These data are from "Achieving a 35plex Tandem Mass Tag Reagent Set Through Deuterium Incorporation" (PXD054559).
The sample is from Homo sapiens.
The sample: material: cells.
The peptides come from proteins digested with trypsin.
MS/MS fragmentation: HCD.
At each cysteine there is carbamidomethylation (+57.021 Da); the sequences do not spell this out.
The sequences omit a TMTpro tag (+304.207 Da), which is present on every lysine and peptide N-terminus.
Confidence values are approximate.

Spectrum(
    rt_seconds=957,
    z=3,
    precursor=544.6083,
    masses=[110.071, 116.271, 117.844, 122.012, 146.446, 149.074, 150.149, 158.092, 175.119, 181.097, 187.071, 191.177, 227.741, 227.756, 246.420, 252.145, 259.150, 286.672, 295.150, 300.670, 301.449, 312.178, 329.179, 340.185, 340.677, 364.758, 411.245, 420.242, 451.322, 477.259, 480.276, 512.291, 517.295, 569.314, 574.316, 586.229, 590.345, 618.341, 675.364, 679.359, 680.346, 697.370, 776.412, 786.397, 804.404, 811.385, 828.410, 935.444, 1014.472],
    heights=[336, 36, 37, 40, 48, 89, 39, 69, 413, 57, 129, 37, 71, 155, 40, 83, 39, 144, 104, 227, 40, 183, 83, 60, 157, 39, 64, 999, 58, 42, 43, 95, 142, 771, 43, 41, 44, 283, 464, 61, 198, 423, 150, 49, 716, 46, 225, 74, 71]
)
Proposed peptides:
1) DPTGEMQGTVHR | near certain
Mods: only the fixed ones
Formula: C61[13C]7H111N19[15N]2O23S
Backbone bonds with an ion: 11 of 11
Protein's organism: Homo sapiens
Order not shown by the fragments: none
What each peak is: 110.07 [imm. H] | 158.09 [y1-NH3] | 175.12 [y1] | 187.07 [internal GE] | 295.15 [y2-NH3] | 312.18 [y2] | 340.19 [y6-H2O++] | 340.68 [y6-NH3++] | 411.25 [y3] | 420.24 [b1] | 512.29 [y4] | 517.30 [b2] | 569.31 [y5] | 590.35 [a3] | 618.34 [b3] | 675.36 [b4] | 679.36 [y6-H2O] | 680.35 [y6-NH3] | 697.37 [y6] | 776.41 [a5] | 786.40 [b5-H2O] | 804.40 [b5] | 811.39 [y7-NH3] | 828.41 [y7] | 935.44 [b6] | 1014.47 [y9]